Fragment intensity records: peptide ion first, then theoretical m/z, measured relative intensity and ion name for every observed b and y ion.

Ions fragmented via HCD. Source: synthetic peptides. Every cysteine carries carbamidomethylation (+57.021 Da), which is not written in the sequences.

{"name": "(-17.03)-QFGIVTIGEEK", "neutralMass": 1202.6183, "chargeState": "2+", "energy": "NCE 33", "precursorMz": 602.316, "ions": [[147.113, 10, "y1"], [259.108, 12, "b2"], [276.155, 16, "y2"], [405.198, 4, "y3"], [429.213, 29, "b4"], [462.219, 46, "y4"], [528.282, 5, "b5"], [575.304, 24, "y5"], [629.329, 4, "b6"], [676.351, 75, "y6"], [775.420, 100, "y7"], [945.525, 3, "y9"]]}

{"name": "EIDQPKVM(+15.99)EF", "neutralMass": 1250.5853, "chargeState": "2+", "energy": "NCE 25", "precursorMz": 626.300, "ions": [[166.086, 36, "y1"], [243.134, 19, "b2"], [295.129, 9, "y2"], [358.161, 4, "b3"], [442.164, 7, "y3"], [486.219, 8, "b4"], [543.760, 8, "b9(2+)"], [669.328, 4, "y5"], [766.380, 100, "y6"], [810.436, 6, "b7"], [894.439, 5, "y7"], [957.471, 11, "b8"], [1009.466, 40, "y8"], [1086.514, 10, "b9"]]}

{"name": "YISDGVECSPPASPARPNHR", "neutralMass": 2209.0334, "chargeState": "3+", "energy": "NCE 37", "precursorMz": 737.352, "ions": [[175.119, 68, "y1"], [277.155, 24, "b2"], [312.178, 11, "y2"], [364.187, 6, "b3"], [424.236, 6, "y7(2+)"], [467.752, 7, "y8(2+)"], [523.274, 26, "y4"], [551.797, 14, "y10(2+)"], [600.323, 100, "y11(2+)"], [643.839, 44, "y12(2+)"], [723.855, 64, "y13(2+)"], [788.376, 72, "y14(2+)"], [837.910, 15, "y15(2+)"], [847.465, 4, "y7"], [866.421, 80, "y16(2+)"], [923.934, 22, "y17(2+)"], [934.497, 3, "y8"], [967.450, 79, "y18(2+)"], [1023.992, 5, "y19(2+)"], [1102.586, 6, "y10"], [1199.639, 6, "y11"], [1286.671, 2, "y12"]]}

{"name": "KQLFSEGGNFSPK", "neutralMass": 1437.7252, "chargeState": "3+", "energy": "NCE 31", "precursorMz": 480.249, "ions": [[147.113, 15, "y1"], [239.637, 1, "y4(2+)"], [244.166, 67, "y2"], [257.161, 7, "b2"], [296.658, 4, "y5(2+)"], [302.676, 4, "b5(2+)"], [325.169, 1, "y6(2+)"], [331.198, 38, "y3"], [353.680, 2, "y7(2+)"], [370.245, 27, "b3"], [478.266, 25, "y4"], [517.313, 37, "b4"], [592.309, 17, "y5"], [604.345, 25, "b5"], [649.330, 27, "y6"], [706.352, 100, "y7"], [733.388, 7, "b6"], [790.409, 1, "b7"], [835.394, 13, "y8"], [847.431, 8, "b8"], [922.427, 10, "y9"], [961.474, 4, "b9"]]}

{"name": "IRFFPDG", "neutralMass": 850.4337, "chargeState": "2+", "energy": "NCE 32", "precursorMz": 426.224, "ions": [[270.192, 17, "b2"], [288.119, 25, "y3"], [417.261, 25, "b3"], [564.329, 100, "b4"], [738.357, 3, "y6"], [776.409, 8, "b6"]]}